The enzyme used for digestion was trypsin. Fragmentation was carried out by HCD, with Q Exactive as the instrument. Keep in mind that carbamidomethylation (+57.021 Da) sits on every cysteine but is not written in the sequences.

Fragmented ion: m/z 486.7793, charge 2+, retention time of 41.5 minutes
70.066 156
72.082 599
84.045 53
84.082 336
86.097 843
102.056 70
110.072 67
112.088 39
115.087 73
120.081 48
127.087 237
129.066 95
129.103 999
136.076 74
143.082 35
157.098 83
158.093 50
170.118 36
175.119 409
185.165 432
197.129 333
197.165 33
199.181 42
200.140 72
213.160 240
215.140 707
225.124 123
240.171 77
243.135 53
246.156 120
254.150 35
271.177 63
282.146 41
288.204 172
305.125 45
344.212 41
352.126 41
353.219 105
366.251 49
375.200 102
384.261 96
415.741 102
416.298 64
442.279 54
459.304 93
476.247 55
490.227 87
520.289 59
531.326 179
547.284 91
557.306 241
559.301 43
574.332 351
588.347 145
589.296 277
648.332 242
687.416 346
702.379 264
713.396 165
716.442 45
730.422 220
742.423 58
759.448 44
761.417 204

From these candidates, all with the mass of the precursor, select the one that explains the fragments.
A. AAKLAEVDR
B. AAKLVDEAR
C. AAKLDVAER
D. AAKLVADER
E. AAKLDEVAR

B.

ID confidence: secure
Fragment matches: imm. V = 72.082; imm. E-18 = 84.045; imm. K-17 = 84.082; imm. L/I = 86.097; imm. E = 102.056; imm. R-17 = 112.088; a2 = 115.087; b2 = 143.082; y1-17 = 158.093; y1 = 175.119; y2 = 246.156; b3-17 = 254.150; b3 = 271.177; b4-18 = 366.251; y3 = 375.200; b4 = 384.261; y7^2+ = 415.741; y4 = 490.227; y5 = 589.296; y6 = 702.379